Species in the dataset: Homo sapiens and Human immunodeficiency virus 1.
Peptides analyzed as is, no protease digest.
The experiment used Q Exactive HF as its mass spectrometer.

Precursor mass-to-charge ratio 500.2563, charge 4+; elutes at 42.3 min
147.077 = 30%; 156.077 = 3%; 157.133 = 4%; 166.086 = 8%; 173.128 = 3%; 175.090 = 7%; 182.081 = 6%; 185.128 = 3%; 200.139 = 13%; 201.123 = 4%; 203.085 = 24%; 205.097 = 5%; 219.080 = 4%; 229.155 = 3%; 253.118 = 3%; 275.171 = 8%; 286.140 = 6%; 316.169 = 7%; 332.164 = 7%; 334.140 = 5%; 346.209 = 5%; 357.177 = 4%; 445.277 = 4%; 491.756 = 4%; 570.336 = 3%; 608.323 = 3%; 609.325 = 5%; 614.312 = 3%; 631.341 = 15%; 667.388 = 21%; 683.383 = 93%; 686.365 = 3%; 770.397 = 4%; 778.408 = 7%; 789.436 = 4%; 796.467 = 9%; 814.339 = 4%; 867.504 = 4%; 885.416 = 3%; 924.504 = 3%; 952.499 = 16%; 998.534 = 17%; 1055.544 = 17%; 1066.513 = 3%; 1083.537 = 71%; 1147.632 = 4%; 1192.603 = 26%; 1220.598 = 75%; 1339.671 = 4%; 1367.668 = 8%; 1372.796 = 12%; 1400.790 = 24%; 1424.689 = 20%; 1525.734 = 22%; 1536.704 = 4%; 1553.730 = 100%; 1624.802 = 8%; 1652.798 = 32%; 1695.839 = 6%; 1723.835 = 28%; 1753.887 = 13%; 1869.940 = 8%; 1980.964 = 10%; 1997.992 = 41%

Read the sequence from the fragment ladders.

With m/z 500.2563 and charge 4+, the precursor has a neutral mass of 1996.996 Da.

Here is the y series, read from the C-terminus and starting from water plus a proton (19.018):
y1 147.077: +128.059 = Q
y2 275.171: +128.094 = K
y3 346.209: +71.038 = A
y4 445.277: +99.068 = V
y 631.341: +186.064 = a gap (could be W, or A + D, or E + G, in either order)
y 778.408: +147.067 = F
MH+ - last y ion: 1219.60 = a gap of unknown composition

We read the b series from the N-terminus, starting from a proton (1.007):
b 789.436: +788.429 = a gap of unknown composition
b 952.499: +163.063 = Y
b 1083.537: +131.038 = M
b 1220.598: +137.061 = H
b 1367.668: +147.070 = F
b 1424.689: +57.021 = G
b 1553.730: +129.041 = E
b 1652.798: +99.068 = V
b 1723.835: +71.037 = A
From the last b ion to the whole peptide (MH+ - H2O): 256.16 = a gap (could be K + Q, in either order)

Reading, N- to C-terminus: [gap 788.429]YMHFGEVAKQ (unresolved stretches are given as masses).

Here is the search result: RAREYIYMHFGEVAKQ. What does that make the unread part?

788.429: RAREYI, 788.429 by calculation
Total: 1996.994 Da calculated, 1996.996 Da from the precursor.

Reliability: near certain, 99%
Peaks accounted for: b12 = 1553.730, b9 = 1220.598, b8 = 1083.537, precursor = 1997.992, b13 = 1652.798, y1 = 147.077, b14 = 1723.835, a9 = 1192.603, a12 = 1525.734, b11 = 1424.689, a8 = 1055.544, b7 = 952.499, y6 = 631.341, int. AK = 200.139, y2 = 275.171, a13 = 1624.802, b10 = 1367.668, y7 = 778.408, int. GEV = 286.140, a14 = 1695.839, int. FGE = 334.140, y3 = 346.209, int. FG = 205.097, a10 = 1339.671, int. GEVA = 357.177, y4 = 445.277, b6 = 789.436, b12-NH3 = 1536.704, a7 = 924.504, y6-NH3 = 614.312, b8-NH3 = 1066.513